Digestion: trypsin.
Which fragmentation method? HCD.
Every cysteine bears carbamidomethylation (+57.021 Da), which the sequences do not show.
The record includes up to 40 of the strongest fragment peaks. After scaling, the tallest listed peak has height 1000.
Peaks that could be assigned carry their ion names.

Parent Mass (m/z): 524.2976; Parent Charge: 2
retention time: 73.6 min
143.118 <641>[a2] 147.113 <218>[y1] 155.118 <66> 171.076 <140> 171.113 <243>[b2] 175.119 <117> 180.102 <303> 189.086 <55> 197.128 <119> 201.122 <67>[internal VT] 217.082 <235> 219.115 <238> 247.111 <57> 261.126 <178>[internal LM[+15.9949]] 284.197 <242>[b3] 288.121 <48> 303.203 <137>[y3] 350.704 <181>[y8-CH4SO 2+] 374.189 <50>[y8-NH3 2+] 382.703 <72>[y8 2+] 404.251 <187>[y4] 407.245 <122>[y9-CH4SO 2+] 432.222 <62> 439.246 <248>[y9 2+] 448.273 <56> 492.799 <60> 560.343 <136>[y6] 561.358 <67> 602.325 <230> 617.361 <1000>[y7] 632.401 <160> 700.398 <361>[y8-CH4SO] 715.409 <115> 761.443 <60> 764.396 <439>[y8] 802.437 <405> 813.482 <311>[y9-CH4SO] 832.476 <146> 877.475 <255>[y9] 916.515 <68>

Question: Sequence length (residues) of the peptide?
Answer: It has 11 residues.

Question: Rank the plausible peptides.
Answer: GILM[+15.9949]GGVTGVK
Estimated confidence: very strong, 99%